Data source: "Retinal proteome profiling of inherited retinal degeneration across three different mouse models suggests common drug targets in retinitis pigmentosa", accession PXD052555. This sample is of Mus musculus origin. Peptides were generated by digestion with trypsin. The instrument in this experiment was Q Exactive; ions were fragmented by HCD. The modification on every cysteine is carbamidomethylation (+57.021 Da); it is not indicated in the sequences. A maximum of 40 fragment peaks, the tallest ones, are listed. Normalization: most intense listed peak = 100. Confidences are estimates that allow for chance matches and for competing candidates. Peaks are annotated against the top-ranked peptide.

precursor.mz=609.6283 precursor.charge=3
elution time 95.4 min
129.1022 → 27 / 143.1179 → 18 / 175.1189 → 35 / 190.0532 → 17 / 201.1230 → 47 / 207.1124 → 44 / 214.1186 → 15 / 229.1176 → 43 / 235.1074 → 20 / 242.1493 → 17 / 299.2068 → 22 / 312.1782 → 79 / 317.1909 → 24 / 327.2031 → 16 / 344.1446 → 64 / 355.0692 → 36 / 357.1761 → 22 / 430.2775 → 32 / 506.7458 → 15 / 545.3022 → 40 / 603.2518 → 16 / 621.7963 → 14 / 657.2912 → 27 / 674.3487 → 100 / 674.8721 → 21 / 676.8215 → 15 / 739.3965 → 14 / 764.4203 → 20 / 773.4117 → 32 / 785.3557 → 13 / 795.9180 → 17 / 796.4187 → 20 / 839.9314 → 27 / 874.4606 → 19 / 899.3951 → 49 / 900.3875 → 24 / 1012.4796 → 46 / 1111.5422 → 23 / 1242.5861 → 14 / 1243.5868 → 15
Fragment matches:
- 175.1189: y1 +R
- 312.1782: y2 +H
- 657.2912: y5 +TED
- 785.3557: y6 +Q
- 899.3951: y7 +N
- 1012.4796: y8 +L
- 506.7458: y8^2
- 1111.5422: y9 +V
- 1242.5861: y10 +M
- 621.7963: y10^2
- 229.1176: b2 +ID
- 344.1446: b3 +D
- 676.8215: y11-H2O^2
- 201.1230: a2
- 242.1493: int(LQ)
- 327.2031: int(VLN)
- 357.1761: int(DLQ)
- 1243.5868: y10 iso1
Suggested sequence: IDDLQMVLNQTEDHR
Certainty: 99%
Mods: none
Molecular formula: C75H123N23O28S
Theoretical neutral mass: 1825.8629 Da
Intensity explained: 48%
Stretches of unproven order: I1-D2, L4-Q5, T11-D13